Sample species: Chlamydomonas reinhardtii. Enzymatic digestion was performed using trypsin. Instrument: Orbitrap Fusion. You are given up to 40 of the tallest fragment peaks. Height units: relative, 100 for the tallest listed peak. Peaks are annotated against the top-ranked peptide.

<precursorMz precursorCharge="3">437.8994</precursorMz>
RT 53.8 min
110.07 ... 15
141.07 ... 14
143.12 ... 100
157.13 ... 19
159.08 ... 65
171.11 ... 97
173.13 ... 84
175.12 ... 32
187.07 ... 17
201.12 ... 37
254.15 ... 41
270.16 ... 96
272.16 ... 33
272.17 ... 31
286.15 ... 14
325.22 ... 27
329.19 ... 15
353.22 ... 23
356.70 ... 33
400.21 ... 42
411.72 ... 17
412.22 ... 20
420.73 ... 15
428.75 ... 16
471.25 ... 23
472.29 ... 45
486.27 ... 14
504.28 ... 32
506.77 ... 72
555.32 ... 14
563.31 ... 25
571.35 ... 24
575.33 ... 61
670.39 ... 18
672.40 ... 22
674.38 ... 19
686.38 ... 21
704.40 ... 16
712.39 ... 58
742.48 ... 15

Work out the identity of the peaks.
y1 +R	175.12
y5	575.33
y6 +H	712.39
y6^2	356.70
y7^2 +Q	420.73
y8^2 +T	471.25
y9^2 +A	506.77
y10^2 +L	563.31
b2 +DA	187.07
y7-17^2	412.22
a2	159.08
a3	272.16
H immonium	110.07

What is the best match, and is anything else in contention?
DALATQHGIMVR - 99%

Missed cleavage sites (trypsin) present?
It has none.

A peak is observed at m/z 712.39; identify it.
The identity of the m/z 712.39 peak is y6: the last 6 residues (HGIMVR), charge 1+.

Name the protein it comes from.
histidinol-phosphate transaminase (CHLRE_16g672385v5, A8J3D3), residues 331 to 342.

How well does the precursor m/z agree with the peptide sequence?
That is an error of -0.1 ppm, since the calculated m/z is 437.8994.